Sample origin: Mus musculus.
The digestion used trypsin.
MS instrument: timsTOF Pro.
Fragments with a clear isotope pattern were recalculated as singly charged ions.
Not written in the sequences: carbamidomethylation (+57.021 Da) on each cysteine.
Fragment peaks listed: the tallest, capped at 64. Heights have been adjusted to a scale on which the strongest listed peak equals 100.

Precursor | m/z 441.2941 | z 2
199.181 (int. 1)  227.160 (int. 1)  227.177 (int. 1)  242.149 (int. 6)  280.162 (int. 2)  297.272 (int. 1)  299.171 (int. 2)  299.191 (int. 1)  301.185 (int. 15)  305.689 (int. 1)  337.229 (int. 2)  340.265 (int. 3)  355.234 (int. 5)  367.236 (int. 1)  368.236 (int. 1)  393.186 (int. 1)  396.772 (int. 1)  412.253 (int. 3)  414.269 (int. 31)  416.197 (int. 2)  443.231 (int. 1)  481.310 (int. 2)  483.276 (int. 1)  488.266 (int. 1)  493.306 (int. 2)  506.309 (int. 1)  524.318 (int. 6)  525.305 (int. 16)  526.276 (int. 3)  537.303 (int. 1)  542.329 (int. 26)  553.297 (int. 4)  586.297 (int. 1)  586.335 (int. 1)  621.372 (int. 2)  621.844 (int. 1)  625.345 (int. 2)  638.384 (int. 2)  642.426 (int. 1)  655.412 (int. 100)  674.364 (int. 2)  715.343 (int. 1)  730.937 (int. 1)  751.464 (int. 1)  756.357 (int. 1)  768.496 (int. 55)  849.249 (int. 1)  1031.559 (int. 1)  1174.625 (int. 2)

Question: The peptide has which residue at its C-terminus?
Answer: K, lysine.

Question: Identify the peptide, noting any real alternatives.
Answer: LLIQIGPK (prob. 99%)

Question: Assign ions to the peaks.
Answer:
199.18  a2
227.18  b2
242.15  internal IQ
299.17  internal QIG
301.19  y3
340.27  b3
355.23  internal LIQ
412.25  internal IQIG
414.27  y4
525.31  y5-17
542.33  y5
638.38  y6-17
655.41  y6
751.46  y7-17
768.50  y7

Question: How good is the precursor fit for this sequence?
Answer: Taking 441.2946 as the calculated m/z, the error equals -1.1 ppm.

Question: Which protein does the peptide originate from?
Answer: DNA mismatch repair protein Msh2 (Msh2, P43247), residues 190 to 197.